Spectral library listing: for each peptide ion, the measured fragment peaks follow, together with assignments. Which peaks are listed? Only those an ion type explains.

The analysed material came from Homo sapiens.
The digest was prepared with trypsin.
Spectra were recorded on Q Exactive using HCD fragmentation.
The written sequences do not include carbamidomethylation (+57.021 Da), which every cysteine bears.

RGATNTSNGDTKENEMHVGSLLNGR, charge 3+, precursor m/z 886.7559
110.071 67 Imm-H
112.087 9 Imm-R-NH3
157.108 7 y1-H2O
158.092 10 y1-NH3
175.118 17 y1
209.139 16 HV-CO internal
230.149 8 TK internal
232.139 8 y2
237.134 9 HV internal
244.093 7 EN internal
269.103 10 MH internal
329.157 8 y3-NH3
346.181 11 y3
459.268 10 y4
476.766 14 y9^2
500.256 8 b5
573.311 7 a6
601.305 9 b6
657.805 9 b13-H2O^2
659.383 11 y6
666.805 10 b13^2
688.335 9 b7
716.402 100 y7
723.830 6 b14^2
788.350 8 b15^2
802.371 10 b8
815.472 64 y8
842.919 14 y15^2
843.422 18 y15^2 M+1
859.402 10 b9
880.752 11 precursor-H2O^3
881.085 40 precursor-NH3^3
913.892 7 b17-NH3^2
922.399 24 b17^2
952.528 49 y9
957.396 17 b10-NH3
971.931 20 b18^2
974.426 69 b10
1057.462 8 b11-H2O
1058.452 6 b11-NH3
1075.469 21 b11
1083.568 24 y10
1203.557 7 b12
1212.615 6 y11
1326.644 10 y12
1332.606 6 b13
1455.686 9 y13
Certainty: very strong

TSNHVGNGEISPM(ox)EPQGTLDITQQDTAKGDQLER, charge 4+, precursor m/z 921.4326
110.071 38 Imm-H
175.118 39 y1
226.118 29 PQ internal
245.094 52 PM(ox) internal
374.137 44 PM(ox)E internal
412.192 25 a4
440.186 32 b4
539.256 35 b5
545.303 47 y4
548.751 14 b11^2
612.298 16 PQGTLD internal
717.351 45 y6
735.318 30 b14^2
738.701 52 y20^3
745.367 16 y13^2
845.454 19 y7
859.417 14 y15^2
863.082 100 y23^3
892.095 19 y24^3
896.382 36 b9
916.477 32 y8
916.939 24 precursor-H2O^4
917.182 27 precursor-NH3^4
917.435 44 precursor-NH3^4 M+1
917.682 34 precursor-NH3^4 M+2
994.995 31 y18^2
1009.469 27 b10
1017.529 27 y9
1078.489 28 b11-H2O
1096.499 63 b11
1107.554 99 y20^2
1132.550 22 y10
1260.611 14 y11
1294.120 21 y23^2
1469.631 13 b14
1489.713 22 y13
Certainty: very strong

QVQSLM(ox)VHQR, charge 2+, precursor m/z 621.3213
110.071 29 Imm-H
112.087 4 Imm-R-NH3
175.118 25 y1
198.086 5 QS-H2O internal
200.139 47 a2
209.139 6 VH-CO internal
210.123 17 b2-H2O
211.106 11 b2-NH3
216.097 4 QS internal
228.133 20 b2
237.134 6 VH internal
266.122 5 HQ internal
286.149 5 y2-NH3
303.177 20 y2
338.180 8 b3-H2O
339.164 12 b3-NH3
356.192 5 b3
423.208 7 y3-NH3
425.214 3 b4-H2O
426.196 5 b4-NH3
440.234 25 y3
498.754 4 y8-H2O^2
499.247 7 y8-NH3^2
507.760 6 y8^2
539.301 16 y4
557.292 4 y9^2
589.324 14 precursor-CH4SO^2
612.317 52 precursor-H2O^2
612.812 100 precursor-NH3^2
686.335 12 y5
735.423 11 y6-CH4SO
799.419 7 y6
822.455 27 y7-CH4SO
886.454 19 y7
950.511 28 y8-CH4SO
997.479 8 y8-NH3
1014.510 22 y8
Certainty: very strong

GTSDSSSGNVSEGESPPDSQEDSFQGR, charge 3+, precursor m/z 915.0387
120.080 5 Imm-F
131.081 3 a2
141.065 3 b2-H2O
157.096 5 SP-CO internal
158.091 3 y1-NH3
159.076 5 b2
175.070 2 SS internal
175.118 6 y1
185.091 5 SP internal
187.070 3 EG internal
189.086 2 TS internal
199.070 2 SE-H2O internal
203.065 4 SD internal
213.085 6 PD internal
217.081 4 SE internal
228.096 3 b3-H2O
232.139 11 y2
256.093 2 SEG-H2O internal
274.102 4 SEG internal
300.118 2 PDS internal
310.140 5 PPD internal
343.122 2 b4-H2O
360.197 6 y3
397.173 3 SPPD internal
448.164 2 b5
594.298 17 y5
633.271 6 y11^2
654.267 2 PPDSQE internal
672.790 5 y12-H2O^2
673.285 6 y12-NH3^2
681.797 100 y12^2
709.323 12 y6
725.312 22 y13^2
793.292 3 b9
818.343 9 y15^2
838.364 13 y7
874.350 5 b10-H2O
875.340 6 b10-NH3
882.866 4 y16^2
892.360 13 b10
909.038 4 precursor-H2O^3
926.380 21 y17^2
966.421 5 y8
975.912 3 y18^2
979.395 3 b11
1053.453 13 y9
1061.450 2 y20^2
1108.431 5 b12
1168.479 6 y10
1248.510 2 y11-NH3
1265.532 17 y11
1294.498 8 b14
1362.589 12 y12
1381.530 18 b15
1449.610 3 y13
Certainty: very strong